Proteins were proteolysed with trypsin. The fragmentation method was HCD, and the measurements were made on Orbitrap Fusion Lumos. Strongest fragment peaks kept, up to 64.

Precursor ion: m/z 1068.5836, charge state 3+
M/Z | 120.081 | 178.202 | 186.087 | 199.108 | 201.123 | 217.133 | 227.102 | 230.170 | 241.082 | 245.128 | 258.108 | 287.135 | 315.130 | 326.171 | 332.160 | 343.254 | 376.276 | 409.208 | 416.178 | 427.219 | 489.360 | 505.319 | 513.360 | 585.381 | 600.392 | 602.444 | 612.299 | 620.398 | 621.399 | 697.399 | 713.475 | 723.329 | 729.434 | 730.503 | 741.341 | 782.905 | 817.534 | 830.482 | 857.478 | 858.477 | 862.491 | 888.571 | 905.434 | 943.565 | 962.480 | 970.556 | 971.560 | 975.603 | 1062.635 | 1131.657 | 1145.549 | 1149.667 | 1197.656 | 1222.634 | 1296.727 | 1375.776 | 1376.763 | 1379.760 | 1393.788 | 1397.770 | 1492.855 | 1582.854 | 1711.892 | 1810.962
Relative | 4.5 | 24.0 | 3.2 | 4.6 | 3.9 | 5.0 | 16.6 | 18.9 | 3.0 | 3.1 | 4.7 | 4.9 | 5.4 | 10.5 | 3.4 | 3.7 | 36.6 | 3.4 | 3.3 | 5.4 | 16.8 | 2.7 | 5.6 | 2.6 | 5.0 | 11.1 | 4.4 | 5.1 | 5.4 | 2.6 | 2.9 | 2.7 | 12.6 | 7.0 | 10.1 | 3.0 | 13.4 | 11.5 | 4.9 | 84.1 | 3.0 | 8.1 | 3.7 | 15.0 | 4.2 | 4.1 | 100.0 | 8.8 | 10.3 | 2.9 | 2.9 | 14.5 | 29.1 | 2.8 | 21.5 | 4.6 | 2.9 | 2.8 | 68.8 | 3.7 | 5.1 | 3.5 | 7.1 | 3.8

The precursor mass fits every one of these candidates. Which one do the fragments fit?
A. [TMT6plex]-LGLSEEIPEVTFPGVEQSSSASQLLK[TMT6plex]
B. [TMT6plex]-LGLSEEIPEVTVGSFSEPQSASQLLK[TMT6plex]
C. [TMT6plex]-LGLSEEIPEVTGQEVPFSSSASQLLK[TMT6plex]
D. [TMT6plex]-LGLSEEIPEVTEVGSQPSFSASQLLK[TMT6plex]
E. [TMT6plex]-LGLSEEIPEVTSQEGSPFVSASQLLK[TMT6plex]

Answer: C
Per candidate, the matched b and y ions number 18 for A, 16 for B, 24 for C, 16 for D and 16 for E.

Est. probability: 0.99
Assigned peaks:
* 120.081 = Imm-F
* 186.087 = int GQ
* 199.108 = int PE-CO
* 201.123 = int LS
* 217.133 = int PF-CO
* 227.102 = int PE
* 230.170 = whole tag
* 245.128 = int PF
* 258.108 = int QE
* 287.135 = int TGQ
* 315.130 = int GQE
* 326.171 = int PEV
* 332.160 = int PFS
* 343.254 = b1
* 376.276 = y1
* 416.178 = int TGQE
* 427.219 = int PEVT
* 489.360 = y2
* 513.360 = b3
* 600.392 = b4
* 602.444 = y3
* 612.299 = int PEVTGQ
* 697.399 = y11++
* 713.475 = y4-NH3
* 729.434 = b5
* 730.503 = y4
* 817.534 = y5
* 830.482 = a6
* 858.477 = b6
* 888.571 = y6
* 943.565 = a7
* 971.560 = b7
* 975.603 = y7
* 1062.635 = y8
* 1131.657 = y9-H2O
* 1149.667 = y9
* 1197.656 = b9
* 1296.727 = b10
* 1375.776 = y11-H2O
* 1376.763 = y11-NH3
* 1379.760 = b11-H2O
* 1393.788 = y11
* 1397.770 = b11
* 1492.855 = y12
* 1582.854 = b13
* 1711.892 = b14
* 1810.962 = b15